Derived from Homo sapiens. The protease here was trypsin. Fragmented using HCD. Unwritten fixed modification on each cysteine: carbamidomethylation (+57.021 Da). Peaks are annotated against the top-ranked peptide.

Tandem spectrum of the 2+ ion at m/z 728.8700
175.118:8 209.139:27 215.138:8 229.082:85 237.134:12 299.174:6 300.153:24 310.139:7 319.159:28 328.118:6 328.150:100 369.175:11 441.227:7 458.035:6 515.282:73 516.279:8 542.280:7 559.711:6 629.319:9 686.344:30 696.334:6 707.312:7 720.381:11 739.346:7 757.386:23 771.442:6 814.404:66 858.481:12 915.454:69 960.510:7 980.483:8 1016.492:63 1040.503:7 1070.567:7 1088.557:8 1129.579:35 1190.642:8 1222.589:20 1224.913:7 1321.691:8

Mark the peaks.
b3	328.150
b2	229.082
y5	515.282
y10	915.454
y9	814.404
y11	1016.492
y12	1129.579
y7	686.344
y3	319.159
a3	300.153
y8	757.386
internal PVGD	369.175
y6	629.319
internal LT	215.138
b4	441.227
b3-18	310.139
b5	542.280

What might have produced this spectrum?
[Acetyl]-ADVLTTGAGNPVGDK
Certainty: 99%
Runners-up: none in contention